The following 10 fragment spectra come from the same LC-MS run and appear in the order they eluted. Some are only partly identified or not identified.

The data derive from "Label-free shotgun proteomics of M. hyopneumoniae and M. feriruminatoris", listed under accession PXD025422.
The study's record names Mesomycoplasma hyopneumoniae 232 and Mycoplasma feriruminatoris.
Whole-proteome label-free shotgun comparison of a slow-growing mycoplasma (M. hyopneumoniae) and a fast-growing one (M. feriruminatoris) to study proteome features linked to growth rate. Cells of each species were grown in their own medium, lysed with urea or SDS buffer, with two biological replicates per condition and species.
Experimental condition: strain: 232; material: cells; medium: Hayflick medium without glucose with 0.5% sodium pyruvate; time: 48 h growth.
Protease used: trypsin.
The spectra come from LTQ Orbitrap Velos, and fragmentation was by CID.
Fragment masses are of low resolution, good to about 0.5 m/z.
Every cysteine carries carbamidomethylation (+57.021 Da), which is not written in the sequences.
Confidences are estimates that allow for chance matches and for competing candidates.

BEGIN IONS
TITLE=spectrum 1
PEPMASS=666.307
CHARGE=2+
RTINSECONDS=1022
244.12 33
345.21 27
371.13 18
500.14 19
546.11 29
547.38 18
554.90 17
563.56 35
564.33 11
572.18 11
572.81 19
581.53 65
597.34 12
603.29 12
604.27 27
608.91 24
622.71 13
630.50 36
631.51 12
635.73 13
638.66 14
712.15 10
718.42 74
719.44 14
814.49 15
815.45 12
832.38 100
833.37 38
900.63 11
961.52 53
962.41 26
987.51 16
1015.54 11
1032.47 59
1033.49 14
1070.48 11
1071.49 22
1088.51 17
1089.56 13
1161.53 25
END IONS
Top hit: AVEAENN(+0.98)GNSTPK [85%]; else AVEAENNGN(+0.98)STPK [10%]
Chemical formula: C53H86N16O24
Backbone bonds with an ion: 9 of 12
Annotated peaks under the best match: 244.12: y(2) | 345.21: y(3) | 371.13: b(4) | 500.14: b(5) | 546.11: y(5) | 581.53: y(11)++ | 597.34: b(6)-NH3 | 603.29: y(6) | 712.15: b(7)-NH3 | 718.42: y(7) | 719.44: y(7) iso1 | 832.38: y(8) | 833.37: y(8) iso1 | 961.52: y(9) | 962.41: y(9) iso1 | 987.51: b(10) | 1015.54: y(10)-NH3 | 1032.47: y(10) | 1033.49: y(10) iso1 | 1070.48: b(11)-H2O | 1071.49: b(11)-NH3 | 1088.51: b(11) | 1089.56: b(11) iso1 | 1161.53: y(11)

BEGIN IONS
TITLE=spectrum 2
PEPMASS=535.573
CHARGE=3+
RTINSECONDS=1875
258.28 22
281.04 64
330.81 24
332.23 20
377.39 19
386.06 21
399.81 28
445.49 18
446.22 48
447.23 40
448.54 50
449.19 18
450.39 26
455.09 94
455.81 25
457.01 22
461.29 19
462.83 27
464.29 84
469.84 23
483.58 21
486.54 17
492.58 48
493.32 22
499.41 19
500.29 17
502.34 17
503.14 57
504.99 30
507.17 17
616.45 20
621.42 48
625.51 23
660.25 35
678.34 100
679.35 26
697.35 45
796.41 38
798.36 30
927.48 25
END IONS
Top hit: LSHPMMTEGSSN(+0.98)QGK [80%]
Annotated peaks: 330.81: y(7)-H2O++ | 332.23: y(3) | 399.81: b(7)++ | 447.23: y(4) | 455.09: y(9)++ | 464.29: b(8)++ | 621.42: y(6) | 625.51: y(12)-H2O++ | 678.34: y(7) | 697.35: b(6) | 798.36: b(7) | 927.48: b(8)

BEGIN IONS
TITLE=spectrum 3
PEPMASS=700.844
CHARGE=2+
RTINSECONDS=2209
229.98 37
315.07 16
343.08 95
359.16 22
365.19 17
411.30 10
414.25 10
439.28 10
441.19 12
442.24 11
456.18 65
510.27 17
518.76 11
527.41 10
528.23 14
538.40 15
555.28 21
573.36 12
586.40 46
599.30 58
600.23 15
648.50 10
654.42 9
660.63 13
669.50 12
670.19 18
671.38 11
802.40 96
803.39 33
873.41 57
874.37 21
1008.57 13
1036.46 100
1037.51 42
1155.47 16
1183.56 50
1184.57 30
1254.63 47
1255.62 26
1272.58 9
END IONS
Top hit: RVTSENDAYFAK [99%]
Chemical formula: C61H93N17O21
Backbone bonds with an ion: 5 of 11
Specificity: one end was not made by the enzyme
Annotated peaks: 365.19: y(3) | 510.27: y(4)-H2O | 518.76: b(9)++ | 528.23: y(4) | 555.28: b(5)-H2O | 573.36: b(5) or y(10)++ | 599.30: y(5) | 600.23: y(5) iso1 | 802.40: b(7) | 803.39: b(7) iso1 | 873.41: b(8) | 874.37: b(8) iso1 | 1036.46: b(9) | 1037.51: b(9) iso1 | 1183.56: b(10) | 1184.57: b(10) iso1 | 1254.63: b(11) | 1255.62: b(11) iso1

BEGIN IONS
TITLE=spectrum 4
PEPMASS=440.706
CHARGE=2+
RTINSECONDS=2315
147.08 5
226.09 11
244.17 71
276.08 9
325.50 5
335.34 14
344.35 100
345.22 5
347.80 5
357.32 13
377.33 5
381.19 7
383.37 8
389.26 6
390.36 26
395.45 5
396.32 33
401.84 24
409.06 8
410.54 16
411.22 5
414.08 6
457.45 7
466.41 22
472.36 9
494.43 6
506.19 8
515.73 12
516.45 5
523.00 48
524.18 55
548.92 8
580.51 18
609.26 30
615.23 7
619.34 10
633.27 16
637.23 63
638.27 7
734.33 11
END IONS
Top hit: ENIDFDK [85%]; else NELTEM(+15.99)K [10%]
Chemical formula: C38H57N9O15
Backbone bonds with an ion: 5 of 6
Specificity: one end was not made by the enzyme
Annotated peaks under the best match: 147.08: y(1) | 226.09: b(2)-H2O | 244.17: b(2) | 357.32: b(3) | 409.06: y(3) | 472.36: b(4) | 506.19: y(4)-H2O | 524.18: y(4) | 619.34: b(5) | 637.23: y(5) | 638.27: y(5) iso1 | 734.33: b(6)

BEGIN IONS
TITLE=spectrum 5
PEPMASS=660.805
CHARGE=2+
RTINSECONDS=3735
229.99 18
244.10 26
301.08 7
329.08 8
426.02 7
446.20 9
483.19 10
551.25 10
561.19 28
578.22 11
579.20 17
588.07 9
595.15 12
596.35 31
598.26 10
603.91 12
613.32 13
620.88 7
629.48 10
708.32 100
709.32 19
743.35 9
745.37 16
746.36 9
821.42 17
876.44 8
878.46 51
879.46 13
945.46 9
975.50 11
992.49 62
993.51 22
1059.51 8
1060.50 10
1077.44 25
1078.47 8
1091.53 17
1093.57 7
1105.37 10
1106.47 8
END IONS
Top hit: NN(+0.98)VNGIFDSDPK [90%]; else N(+0.98)NVNGIFDSDPK [5%]
Chemical formula: C56H85N15O22
Backbone bonds with an ion: 9 of 11
Annotated peaks under the best match: 229.99: b(2) | 244.10: y(2) | 301.08: a(3) | 329.08: b(3) | 426.02: b(4)-NH3 | 446.20: y(4) | 483.19: b(5)-NH3 | 561.19: y(5) | 596.35: b(6)-NH3 | 603.91: y(11)++ | 613.32: b(6) | 708.32: y(6) | 709.32: y(6) iso1 | 743.35: b(7)-NH3 | 821.42: y(7) | 878.46: y(8) | 879.46: y(8) iso1 | 945.46: b(9)-NH3 | 975.50: y(9)-NH3 | 992.49: y(9) | 993.51: y(9) iso1 | 1059.51: b(10)-H2O | 1060.50: b(10)-NH3 | 1077.44: b(10) | 1078.47: b(10) iso1 | 1091.53: y(10)

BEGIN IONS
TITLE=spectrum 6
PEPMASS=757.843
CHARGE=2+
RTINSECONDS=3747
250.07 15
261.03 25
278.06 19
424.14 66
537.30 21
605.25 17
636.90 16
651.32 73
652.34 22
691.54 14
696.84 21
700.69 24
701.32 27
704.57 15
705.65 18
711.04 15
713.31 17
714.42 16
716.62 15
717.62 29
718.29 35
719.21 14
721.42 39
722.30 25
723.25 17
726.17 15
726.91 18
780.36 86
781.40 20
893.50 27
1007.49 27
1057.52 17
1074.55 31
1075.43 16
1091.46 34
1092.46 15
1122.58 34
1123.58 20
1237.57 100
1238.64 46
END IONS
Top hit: NYDDNLENIYNK [99%]
Chemical formula: C65H95N17O25
Backbone bonds with an ion: 9 of 11
Specificity: one end was not made by the enzyme
Annotated peaks: 250.07: a(2) | 261.03: b(2)-NH3 | 278.06: b(2) | 424.14: y(3) | 537.30: y(4) | 605.25: b(5)-NH3 | 651.32: y(5) | 652.34: y(5) iso1 | 701.32: y(11)++ | 718.29: b(6)-NH3 | 719.21: b(6)-NH3 iso1 | 780.36: y(6) | 781.40: y(6) iso1 | 893.50: y(7) | 1007.49: y(8) | 1091.46: b(9) | 1092.46: b(9) iso1 | 1122.58: y(9) | 1123.58: y(9) iso1 | 1237.57: y(10) | 1238.64: y(10) iso1

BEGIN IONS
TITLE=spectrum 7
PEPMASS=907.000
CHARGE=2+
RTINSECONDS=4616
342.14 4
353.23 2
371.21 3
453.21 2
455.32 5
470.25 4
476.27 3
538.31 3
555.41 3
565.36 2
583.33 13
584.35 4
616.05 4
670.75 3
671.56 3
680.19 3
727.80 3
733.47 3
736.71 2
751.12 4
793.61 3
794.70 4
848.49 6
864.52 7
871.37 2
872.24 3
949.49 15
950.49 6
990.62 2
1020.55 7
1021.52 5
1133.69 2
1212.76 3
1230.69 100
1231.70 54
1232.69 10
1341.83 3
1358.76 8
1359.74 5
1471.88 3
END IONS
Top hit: VLELQPLATDSAVTVEK [99%]
Chemical formula: C80H137N19O28
Backbone bonds with an ion: 9 of 16
Specificity: one end was not made by the enzyme
Annotated peaks: 342.14: b(3) | 455.32: b(4) | 476.27: y(4) | 555.41: a(5) | 565.36: b(5)-H2O | 583.33: b(5) | 584.35: b(5) iso1 | 616.05: y(12)++ | 733.47: y(7) | 793.61: b(7) | 848.49: y(8) | 864.52: b(8) | 949.49: y(9) | 950.49: y(9) iso1 | 1020.55: y(10) | 1021.52: y(10) iso1 | 1133.69: y(11) | 1212.76: y(12)-H2O | 1230.69: y(12) | 1231.70: y(12) iso1 | 1341.83: y(13)-NH3 | 1358.76: y(13) | 1359.74: y(13) iso1 | 1471.88: y(14)

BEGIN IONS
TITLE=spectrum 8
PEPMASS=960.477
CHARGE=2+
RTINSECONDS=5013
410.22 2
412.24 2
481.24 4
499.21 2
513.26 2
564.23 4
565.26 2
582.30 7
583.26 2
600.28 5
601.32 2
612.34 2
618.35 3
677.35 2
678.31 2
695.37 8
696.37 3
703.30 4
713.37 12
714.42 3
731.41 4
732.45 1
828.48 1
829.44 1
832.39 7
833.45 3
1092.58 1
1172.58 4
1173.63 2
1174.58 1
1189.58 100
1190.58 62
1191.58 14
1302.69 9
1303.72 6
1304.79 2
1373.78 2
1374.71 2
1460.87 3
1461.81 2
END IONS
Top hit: TSISASAIPFLENNDANR [90%]
Chemical formula: C81H130N24O30
Backbone bonds with an ion: 7 of 17
Specificity: one end was not made by the enzyme
Annotated peaks: 600.28: b(7)-H2O | 618.35: b(7) | 703.30: y(6) | 713.37: b(8)-H2O | 731.41: b(8) | 732.45: b(8) iso1 | 828.48: b(9) | 832.39: y(7) | 833.45: y(7) iso1 | 1172.58: y(10)-NH3 | 1173.63: y(10)-NH3 iso1 | 1189.58: y(10) | 1190.58: y(10) iso1 | 1302.69: y(11) | 1373.78: y(12) | 1374.71: y(12) iso1 | 1460.87: y(13) | 1461.81: y(13) iso1

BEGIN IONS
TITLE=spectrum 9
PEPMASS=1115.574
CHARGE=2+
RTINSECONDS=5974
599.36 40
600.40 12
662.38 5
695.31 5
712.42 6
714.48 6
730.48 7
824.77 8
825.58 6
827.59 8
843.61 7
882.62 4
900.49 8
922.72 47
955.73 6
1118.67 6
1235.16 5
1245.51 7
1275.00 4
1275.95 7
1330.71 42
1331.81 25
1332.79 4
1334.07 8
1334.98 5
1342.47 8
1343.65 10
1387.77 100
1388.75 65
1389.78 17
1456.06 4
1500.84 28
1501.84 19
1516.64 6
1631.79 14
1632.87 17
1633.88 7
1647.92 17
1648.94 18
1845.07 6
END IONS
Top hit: SLGEPVFLGPDYQLDPVLDR [99%]
Chemical formula: C102H156N24O32
Backbone bonds with an ion: 10 of 19
Specificity: one end was not made by the enzyme
Annotated peaks: 599.36: y(5) | 600.40: y(5) iso1 | 712.42: b(7)-H2O | 714.48: y(6) | 730.48: b(7) | 824.77: y(14)++ | 827.59: y(7) | 843.61: b(8) | 882.62: b(9)-H2O | 900.49: b(9) | 922.72: y(16)++ | 955.73: y(8) | 1118.67: y(9) | 1330.71: y(11) | 1331.81: y(11) iso1 | 1387.77: y(12) | 1388.75: y(12) iso1 | 1500.84: y(13) | 1501.84: y(13) iso1 | 1516.64: b(14) | 1631.79: b(15) | 1632.87: b(15) iso1 | 1647.92: y(14) | 1648.94: y(14) iso1

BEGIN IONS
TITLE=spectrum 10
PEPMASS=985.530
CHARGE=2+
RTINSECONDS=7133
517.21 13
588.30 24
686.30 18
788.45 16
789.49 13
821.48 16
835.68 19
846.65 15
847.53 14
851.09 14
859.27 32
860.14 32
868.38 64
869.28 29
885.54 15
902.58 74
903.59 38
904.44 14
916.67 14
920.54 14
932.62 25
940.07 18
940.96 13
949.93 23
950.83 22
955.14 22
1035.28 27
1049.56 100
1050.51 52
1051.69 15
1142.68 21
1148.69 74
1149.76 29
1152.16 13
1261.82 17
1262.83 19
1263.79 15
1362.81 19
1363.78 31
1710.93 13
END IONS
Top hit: FSPFQTLVFNSLAQEIK isolated at M+1 [85%]
Chemical formula: C93H141N21O26
Backbone bonds with an ion: 9 of 16
Annotated peaks: 517.21: y(4) | 588.30: y(5) | 788.45: y(7) | 821.48: b(7) | 868.38: y(15)++ | 885.54: y(8)-NH3 | 902.58: y(8) | 903.59: y(8) iso1 | 920.54: b(8) | 1049.56: y(9) | 1050.51: y(9) iso1 | 1148.69: y(10) | 1149.76: y(10) iso1 | 1261.82: y(11) | 1362.81: y(12) | 1363.78: b(12)-H2O